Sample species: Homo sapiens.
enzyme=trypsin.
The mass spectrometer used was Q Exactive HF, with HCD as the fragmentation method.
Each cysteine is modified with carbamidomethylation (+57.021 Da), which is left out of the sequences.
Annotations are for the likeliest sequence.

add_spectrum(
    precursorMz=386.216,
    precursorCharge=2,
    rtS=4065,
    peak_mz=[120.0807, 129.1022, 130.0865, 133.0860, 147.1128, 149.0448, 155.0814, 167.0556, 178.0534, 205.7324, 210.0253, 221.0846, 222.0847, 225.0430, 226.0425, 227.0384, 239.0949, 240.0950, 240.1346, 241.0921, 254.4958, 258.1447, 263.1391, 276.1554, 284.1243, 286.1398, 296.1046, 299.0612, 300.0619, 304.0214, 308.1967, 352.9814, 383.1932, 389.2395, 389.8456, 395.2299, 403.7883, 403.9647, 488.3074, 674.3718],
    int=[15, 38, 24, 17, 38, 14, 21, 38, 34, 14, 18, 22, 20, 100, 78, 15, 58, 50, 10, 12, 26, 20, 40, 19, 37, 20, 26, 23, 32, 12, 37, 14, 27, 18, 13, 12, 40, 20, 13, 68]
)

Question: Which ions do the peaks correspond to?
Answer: 129.10 y1-H2O, 130.09 y1-NH3, 147.11 y1, 155.08 b2, 258.14 y2-H2O, 276.16 y2, 284.12 b3, 286.14 int. GEV, 383.19 b4, 389.24 y3, 488.31 y4, 674.37 y6

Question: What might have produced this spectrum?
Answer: PGEVLEK - 0.99

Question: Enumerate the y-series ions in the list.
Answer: y1, y2, y3, y4 and y6.